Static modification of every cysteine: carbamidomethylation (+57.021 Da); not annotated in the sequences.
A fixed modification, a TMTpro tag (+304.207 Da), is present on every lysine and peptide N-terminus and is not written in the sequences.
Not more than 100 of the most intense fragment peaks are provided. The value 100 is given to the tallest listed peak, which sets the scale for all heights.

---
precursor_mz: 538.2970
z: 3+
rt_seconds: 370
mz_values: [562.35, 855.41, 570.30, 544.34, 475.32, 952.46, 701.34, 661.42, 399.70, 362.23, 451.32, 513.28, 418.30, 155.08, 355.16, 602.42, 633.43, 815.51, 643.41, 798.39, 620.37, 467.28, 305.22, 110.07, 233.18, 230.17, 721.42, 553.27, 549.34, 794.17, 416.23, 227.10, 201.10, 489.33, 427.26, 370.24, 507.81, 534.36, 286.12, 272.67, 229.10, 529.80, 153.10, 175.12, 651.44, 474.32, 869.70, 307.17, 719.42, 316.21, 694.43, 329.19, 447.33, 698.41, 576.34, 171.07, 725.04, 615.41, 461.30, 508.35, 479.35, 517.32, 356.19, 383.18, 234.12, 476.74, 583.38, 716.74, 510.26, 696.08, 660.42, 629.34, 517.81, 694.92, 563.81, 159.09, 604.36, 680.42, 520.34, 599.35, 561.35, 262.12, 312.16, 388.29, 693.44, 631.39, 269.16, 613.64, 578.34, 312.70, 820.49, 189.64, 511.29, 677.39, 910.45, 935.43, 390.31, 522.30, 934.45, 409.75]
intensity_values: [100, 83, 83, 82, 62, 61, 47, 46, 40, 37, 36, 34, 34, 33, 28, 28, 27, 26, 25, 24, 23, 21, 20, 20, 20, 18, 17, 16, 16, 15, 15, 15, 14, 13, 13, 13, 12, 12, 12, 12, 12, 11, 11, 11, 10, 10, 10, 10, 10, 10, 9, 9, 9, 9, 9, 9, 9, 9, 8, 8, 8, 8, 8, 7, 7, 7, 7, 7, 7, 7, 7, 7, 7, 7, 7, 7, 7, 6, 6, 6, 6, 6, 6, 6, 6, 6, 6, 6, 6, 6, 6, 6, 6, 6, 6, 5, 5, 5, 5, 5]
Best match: GISVPGPMGPSGPR
Posterior probability: 99%
Modified residues: only the fixed ones | Formula: C64[13C]7H118N18[15N]2O20S | Calculated mass: 1611.8728 Da | Precursor mass error: -2.2 ppm | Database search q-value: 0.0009 | Protein match: Collagen alpha-1(I) chain (COL1A1, P02452) | Protein positions: 174-187 | Protein's organism: Homo sapiens | Neutral mass: 1611.869 Da | Cleavage: one end was not made by the enzyme
Peaks accounted for: 155.08 = int PG, 175.12 = y1, 201.10 = int PM-28, 229.10 = int PM, 286.12 = int GPM, 312.16 = y3-17, 329.19 = y3, 362.23 = b1, 383.18 = int PGPM, 399.70 = y8(2+), 416.23 = y4, 447.33 = a2, 475.32 = b2, 476.74 = y10(2+), 513.28 = y5, 534.36 = a3, 544.34 = b3-18, 553.27 = y6-17, 562.35 = b3, 570.30 = y6, 633.43 = a4, 643.41 = b4-18, 661.42 = b4, 701.34 = y7, 798.39 = y8, 855.41 = y9, 934.45 = y10-18, 935.43 = y10-17, 952.46 = y10

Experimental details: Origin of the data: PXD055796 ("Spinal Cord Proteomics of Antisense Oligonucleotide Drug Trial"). Source species: Homo sapiens. Sample details: run type: fraction series; material: spinal cord tissue; extract: high-pH reversed-phase peptide fraction; fraction: 05. The enzyme used for digestion was trypsin. Spectra from Orbitrap Astral, fragmentation method HCD.